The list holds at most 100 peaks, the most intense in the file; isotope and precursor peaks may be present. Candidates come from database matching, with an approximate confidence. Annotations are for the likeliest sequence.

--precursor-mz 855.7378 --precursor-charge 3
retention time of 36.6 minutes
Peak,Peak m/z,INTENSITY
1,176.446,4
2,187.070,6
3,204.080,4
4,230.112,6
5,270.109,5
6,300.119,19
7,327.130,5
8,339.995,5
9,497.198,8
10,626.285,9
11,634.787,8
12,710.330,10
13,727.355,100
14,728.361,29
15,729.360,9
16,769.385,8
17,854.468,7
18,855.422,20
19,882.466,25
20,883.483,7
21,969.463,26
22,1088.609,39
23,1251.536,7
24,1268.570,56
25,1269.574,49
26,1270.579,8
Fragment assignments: 187.070 (b2); 230.112 (internal TGA); 270.109 (b3-H2O); 300.119 (internal P[+15.9949]GE); 327.130 (b4-H2O); 634.787 (y13++); 710.330 (y7-NH3); 727.355 (y7); 728.361 (y7 isotope); 729.360 (y7 2nd isotope); 969.463 (y10); 1251.536 (y13-NH3); 1268.570 (y13); 1269.574 (y13 isotope); 1270.579 (y13 2nd isotope)
Best hit: GETGAP[+15.9949]GLKGENGLP[+15.9949]GENGAP[+15.9949]GPMGPR (very low, 30%)

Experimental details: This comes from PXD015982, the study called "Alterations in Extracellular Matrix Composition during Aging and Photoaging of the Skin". Organism: Homo sapiens. Recorded for this sample: material: skin, hip; extract: cellular fraction (NaCl/CHAPS). Digestion was done with trypsin. The spectra were recorded on LTQ Orbitrap Velos.